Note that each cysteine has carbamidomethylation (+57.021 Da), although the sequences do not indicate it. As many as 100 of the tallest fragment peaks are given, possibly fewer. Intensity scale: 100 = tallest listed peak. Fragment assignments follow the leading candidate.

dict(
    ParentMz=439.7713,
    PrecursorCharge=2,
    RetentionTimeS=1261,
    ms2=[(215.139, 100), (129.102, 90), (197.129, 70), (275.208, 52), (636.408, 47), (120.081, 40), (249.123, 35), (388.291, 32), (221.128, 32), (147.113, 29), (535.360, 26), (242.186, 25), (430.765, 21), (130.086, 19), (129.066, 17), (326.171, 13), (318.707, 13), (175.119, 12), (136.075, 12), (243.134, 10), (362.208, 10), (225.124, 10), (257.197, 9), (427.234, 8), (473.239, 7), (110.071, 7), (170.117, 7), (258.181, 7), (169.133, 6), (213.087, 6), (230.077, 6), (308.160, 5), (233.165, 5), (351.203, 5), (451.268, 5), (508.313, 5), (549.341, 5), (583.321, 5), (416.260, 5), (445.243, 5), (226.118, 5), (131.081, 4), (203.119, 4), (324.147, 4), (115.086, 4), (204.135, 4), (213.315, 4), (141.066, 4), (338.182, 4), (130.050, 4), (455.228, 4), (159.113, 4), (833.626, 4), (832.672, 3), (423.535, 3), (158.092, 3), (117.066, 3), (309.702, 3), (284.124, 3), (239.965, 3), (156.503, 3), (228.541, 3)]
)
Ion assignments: 147.113 = y1 +K, 275.208 = y2 +K, 388.291 = y3 +I, 535.360 = y4 +F, 636.408 = y5 +T, 318.707 = y5 2+, 243.134 = b2 +EI, 129.102 = y1-H2O, 130.086 = y1-NH3, 257.197 = y2-H2O, 258.181 = y2-NH3, 309.702 = y5-H2O 2+, 225.124 = b2-H2O, 326.171 = b3-H2O, 473.239 = b4-H2O, 215.139 = a2, 430.765 = p-H2O 2+, 221.128 = int. TF-CO, 242.186 = int. IK, 249.123 = int. TF, 362.208 = int. ITF, 120.081 = F immonium
Proposed sequence: EITFIKK
ID confidence: 0.99
Mods: none | Monoisotopic mass: 877.5273 Da | Mass error: +0.8 ppm | Bond coverage: 5 of 6 | Neutral mass: 877.528 Da | Residues the ladder does not order: E1-I2

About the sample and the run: The digest was prepared with trypsin. Source instrument: Q Exactive.